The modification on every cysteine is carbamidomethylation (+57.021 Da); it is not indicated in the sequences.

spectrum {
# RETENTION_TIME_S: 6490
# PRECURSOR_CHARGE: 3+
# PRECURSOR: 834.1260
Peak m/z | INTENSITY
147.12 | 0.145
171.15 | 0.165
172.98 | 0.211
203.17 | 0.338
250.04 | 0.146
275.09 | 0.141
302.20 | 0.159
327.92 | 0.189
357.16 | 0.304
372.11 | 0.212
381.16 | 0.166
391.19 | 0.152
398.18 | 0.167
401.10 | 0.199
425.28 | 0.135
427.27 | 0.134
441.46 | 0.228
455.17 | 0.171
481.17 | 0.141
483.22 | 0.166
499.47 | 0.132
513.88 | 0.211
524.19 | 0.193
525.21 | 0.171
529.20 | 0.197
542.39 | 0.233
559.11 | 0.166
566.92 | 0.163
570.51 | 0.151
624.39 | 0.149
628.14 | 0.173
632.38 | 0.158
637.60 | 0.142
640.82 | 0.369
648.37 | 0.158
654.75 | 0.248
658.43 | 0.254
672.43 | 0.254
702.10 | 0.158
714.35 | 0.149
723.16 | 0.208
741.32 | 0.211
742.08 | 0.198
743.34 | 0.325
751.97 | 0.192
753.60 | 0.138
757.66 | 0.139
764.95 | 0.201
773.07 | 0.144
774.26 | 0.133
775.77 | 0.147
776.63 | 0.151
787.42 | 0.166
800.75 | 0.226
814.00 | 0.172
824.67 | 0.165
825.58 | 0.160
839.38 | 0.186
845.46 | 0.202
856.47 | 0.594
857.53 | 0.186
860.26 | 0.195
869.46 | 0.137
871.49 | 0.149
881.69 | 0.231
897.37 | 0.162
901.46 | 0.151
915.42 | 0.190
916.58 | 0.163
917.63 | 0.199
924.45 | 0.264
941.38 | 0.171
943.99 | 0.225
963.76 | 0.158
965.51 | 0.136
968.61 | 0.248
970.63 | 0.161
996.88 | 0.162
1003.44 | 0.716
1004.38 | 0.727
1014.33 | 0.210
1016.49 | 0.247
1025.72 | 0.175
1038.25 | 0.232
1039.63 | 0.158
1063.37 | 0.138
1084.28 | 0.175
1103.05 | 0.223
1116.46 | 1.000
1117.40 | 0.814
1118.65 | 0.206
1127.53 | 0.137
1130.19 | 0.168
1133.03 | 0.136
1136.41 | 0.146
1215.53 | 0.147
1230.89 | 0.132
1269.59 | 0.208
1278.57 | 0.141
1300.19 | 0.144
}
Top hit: AMLQDIAILTGGTVISEEVGLELK [confident, 99%]
Elemental formula: C110H190N26O37S | Bonds covered: 10 of 23 | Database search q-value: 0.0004 | Taxon: Filifactor alocis | Measured neutral mass: 2499.356 Da
Fragment matches:
147.12 y1
658.43 y6
787.42 y7
1003.44 y9
1116.46 y10
203.17 b2
672.43 b6
743.34 b7
856.47 b8
1127.53 b11
1215.53 y11 or y23²⁺
1117.40 y10+i

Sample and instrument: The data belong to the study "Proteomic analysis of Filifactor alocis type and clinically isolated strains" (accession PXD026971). Sample origin: Filifactor alocis. Peptides were produced with trypsin as the protease. Instrument: Orbitrap Fusion, HCD. The fragment scans are low resolution (about ±0.5 m/z).